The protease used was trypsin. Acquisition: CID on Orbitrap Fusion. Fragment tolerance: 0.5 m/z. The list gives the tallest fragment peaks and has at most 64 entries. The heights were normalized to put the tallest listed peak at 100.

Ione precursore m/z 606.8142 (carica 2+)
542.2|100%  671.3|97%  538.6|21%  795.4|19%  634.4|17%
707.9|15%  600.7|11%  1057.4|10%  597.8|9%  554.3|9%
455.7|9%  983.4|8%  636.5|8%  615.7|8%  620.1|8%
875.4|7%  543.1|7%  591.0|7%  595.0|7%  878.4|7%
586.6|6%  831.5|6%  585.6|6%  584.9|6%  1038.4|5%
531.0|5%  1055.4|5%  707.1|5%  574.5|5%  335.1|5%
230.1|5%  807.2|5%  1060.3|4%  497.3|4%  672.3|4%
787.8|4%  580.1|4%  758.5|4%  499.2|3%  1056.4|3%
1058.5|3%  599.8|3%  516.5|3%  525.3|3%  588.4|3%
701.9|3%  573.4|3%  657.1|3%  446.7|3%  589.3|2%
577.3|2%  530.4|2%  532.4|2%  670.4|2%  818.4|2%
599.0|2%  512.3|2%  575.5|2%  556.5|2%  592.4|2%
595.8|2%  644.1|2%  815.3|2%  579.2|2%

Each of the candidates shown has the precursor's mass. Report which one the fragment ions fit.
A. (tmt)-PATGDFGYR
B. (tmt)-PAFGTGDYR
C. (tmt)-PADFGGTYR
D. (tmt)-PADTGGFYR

(tmt)-PATGDFGYR, option A. Per candidate, the matched b and y ions number 9 for A, 4 for B, 3 for C and 6 for D.

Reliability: very high, 99%
Peak identities: 542.2 y4; 671.3 b5; 597.8 precursor-H2O 2+; 875.4 b7; 543.1 y4 13C; 1038.4 b8; 672.3 b5 13C; 499.2 b3; 525.3 y4-NH3; 657.1 y5; 818.4 b6; 815.3 y7